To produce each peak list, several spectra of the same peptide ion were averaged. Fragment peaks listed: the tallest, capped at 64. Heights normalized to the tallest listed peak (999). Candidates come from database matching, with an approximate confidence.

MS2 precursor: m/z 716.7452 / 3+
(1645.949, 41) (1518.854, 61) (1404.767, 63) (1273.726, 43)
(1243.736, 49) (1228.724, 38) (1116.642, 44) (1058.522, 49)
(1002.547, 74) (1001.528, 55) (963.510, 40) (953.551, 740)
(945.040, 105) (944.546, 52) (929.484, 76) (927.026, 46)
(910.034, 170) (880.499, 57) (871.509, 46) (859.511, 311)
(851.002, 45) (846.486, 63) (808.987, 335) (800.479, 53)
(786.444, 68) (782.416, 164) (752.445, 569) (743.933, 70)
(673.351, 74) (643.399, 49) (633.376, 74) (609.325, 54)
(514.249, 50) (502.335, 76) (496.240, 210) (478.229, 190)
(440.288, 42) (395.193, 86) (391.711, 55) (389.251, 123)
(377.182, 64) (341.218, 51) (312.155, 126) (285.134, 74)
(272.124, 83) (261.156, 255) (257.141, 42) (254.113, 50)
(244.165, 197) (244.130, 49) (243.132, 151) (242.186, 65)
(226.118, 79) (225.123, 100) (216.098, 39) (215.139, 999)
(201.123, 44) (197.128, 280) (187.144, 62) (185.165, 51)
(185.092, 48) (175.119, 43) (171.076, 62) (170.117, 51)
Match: EISTTIAFVRALNVMLKNK (confidence 0.99)
Modified residues: none | Share of listed intensity explained: 62% | Cleavages seen: 11 of 18 | Protein match: Pyruvate dehydrogenase E1 component (aceE, P0AFG8) | Residues: 492-510 | Residues the ladder does not order: E1-I2, A7-F8, V9-L12, N13-V14, N18-K19
Ions assigned: 215.139 is a2 | 953.551 is y17²⁺ | 752.445 is y13²⁺ | 808.987 is y14²⁺ | 859.511 is y15²⁺ | 261.156 is y2 | 910.034 is y16²⁺ | 243.132 is b2 | 312.155 is b3-H2O | 389.251 is y3 | 945.040 is y17-NH3²⁺ | 225.123 is b2-H2O | 502.335 is y4 | 633.376 is y5 | 743.933 is y13-NH3²⁺ | 242.186 is int(LK) | 846.486 is y7 | 880.499 is b16²⁺ | 800.479 is y14-NH3²⁺ | 944.546 is b17²⁺ | 514.249 is b5-H2O | 643.399 is y11²⁺ | 244.130 is y2-NH3 | 851.002 is y15-NH3²⁺ | 201.123 is int(IS)

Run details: Biological source: Escherichia coli. Which fragmentation method? HCD.